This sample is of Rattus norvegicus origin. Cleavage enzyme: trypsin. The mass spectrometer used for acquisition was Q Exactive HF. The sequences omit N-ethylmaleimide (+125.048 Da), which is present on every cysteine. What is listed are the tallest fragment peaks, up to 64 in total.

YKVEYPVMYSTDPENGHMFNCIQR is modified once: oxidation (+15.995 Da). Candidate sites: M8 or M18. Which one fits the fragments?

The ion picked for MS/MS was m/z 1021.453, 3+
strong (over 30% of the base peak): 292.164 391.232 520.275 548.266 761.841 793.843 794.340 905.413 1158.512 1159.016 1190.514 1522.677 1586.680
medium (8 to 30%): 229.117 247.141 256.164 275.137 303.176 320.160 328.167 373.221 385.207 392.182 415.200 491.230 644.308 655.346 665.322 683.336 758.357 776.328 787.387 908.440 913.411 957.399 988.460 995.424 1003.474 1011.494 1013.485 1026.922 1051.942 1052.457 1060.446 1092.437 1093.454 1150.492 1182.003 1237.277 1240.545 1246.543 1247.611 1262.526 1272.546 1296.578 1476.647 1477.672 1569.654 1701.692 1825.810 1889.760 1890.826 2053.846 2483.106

The signal assigned to y12^2 at 793.843, y7 at 1052.457 and y12 at 1586.680 is compatible with M18 and not with M8. Site = M18; peptide = YKVEYPVMYSTDPENGHM(+15.99)FNCIQR.

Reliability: 0.99
Ions assigned: y12^2 M+1 794.340, y12^2 793.843, b2 292.164, y19-CH4SO^2 M+1 1159.016, y12 1586.680, y19^2 1190.514, y12-CH4SO 1522.677, y12-CH4SO^2 761.841, b3 391.232, b4 520.275, y19-CH4SO^2 1158.512, y6 905.413, b5 683.336, y10-CH4SO 1296.578, int(PVM) 328.167, y7 1052.457, y7-CH4SO 988.460, int(YPVM) 491.230, b12 1476.647, y5 758.357, b2-NH3 275.137, int(VE) 229.117, y17-CH4SO^2 1060.446, y19-NH3^2 1182.003, y12-NH3 1569.654, y9 1246.543, y16^2 1026.922, y15 1889.760, b3-H2O 373.221, y2 303.176, y4 644.308, int(VEY) 392.182, y13 1701.692, a5 655.346, b5-H2O 665.322, y17^2 1092.437